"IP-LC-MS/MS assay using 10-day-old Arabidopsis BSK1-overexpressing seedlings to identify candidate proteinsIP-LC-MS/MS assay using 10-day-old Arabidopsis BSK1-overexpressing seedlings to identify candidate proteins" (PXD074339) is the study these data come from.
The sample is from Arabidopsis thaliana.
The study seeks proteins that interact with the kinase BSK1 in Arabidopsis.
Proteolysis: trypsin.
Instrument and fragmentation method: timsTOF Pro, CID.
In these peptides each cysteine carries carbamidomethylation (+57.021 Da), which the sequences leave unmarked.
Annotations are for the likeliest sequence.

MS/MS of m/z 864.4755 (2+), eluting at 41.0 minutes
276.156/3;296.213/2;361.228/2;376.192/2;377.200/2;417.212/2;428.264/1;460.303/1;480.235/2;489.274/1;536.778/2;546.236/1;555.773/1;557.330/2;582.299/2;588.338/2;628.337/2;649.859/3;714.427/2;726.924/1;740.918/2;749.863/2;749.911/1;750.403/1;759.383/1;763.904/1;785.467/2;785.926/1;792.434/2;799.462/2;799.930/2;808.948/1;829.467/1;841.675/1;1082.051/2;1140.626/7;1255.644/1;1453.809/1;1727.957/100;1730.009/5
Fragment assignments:
276.156 y2
557.330 y5
588.338 b5
1255.644 y11
Suggested sequence: VIFLDPERSNPALEK
Confidence: 90%
Calculated mass: 1726.9254 Da; Precursor mass error: +6.4 ppm; Explained intensity: 4%; Cleavages seen: 4 of 14; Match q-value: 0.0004; Neutral mass: 1726.936 Da; Residues whose order the peaks leave open: V1-L4, P6-N10, P11-L13, E14-K15